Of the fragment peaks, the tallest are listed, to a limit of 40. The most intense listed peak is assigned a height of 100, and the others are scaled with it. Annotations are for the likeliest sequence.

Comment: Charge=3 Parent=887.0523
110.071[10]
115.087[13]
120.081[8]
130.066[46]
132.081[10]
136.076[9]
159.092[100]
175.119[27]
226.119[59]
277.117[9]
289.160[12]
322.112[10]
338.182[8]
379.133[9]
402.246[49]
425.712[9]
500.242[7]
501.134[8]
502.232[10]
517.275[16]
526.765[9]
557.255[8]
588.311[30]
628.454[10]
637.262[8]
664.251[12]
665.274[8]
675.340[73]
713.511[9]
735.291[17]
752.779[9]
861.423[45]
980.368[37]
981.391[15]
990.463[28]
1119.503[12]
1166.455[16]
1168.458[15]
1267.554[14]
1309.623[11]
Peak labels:
175.119,y1 +R
289.160,y2 +N
402.246,y3 +L
517.275,y4 +D
588.311,y5 +A
675.340,y6 +S
861.423,y7 +W
990.463,y8 +E
1119.503,y9 +E
665.274,b7
1168.458,b11
500.242,y4-NH3
226.119,internal PQ
277.117,internal FE
502.232,internal PQFE
110.071,Imm-H
120.081,Imm-F
159.092,Imm-W
Rank 1: ANHGPGMAMN[Deamidated]WPQFEEWSADLNR
Probability correct: 0.65
Could also be: ANHGPGMAMNWPQ[Deamidated]FEEWSADLNR 0.20; AN[Deamidated]HGPGMAMNWPQFEEWSADLNR 0.15
Protein match: Protein kinase C and casein kinase substrate in neurons protein 2 (PACSIN2, Q9UNF0)
Taxon: Homo sapiens

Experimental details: The biological source of the sample is Homo sapiens. enzyme=trypsin. Dissociation method: HCD.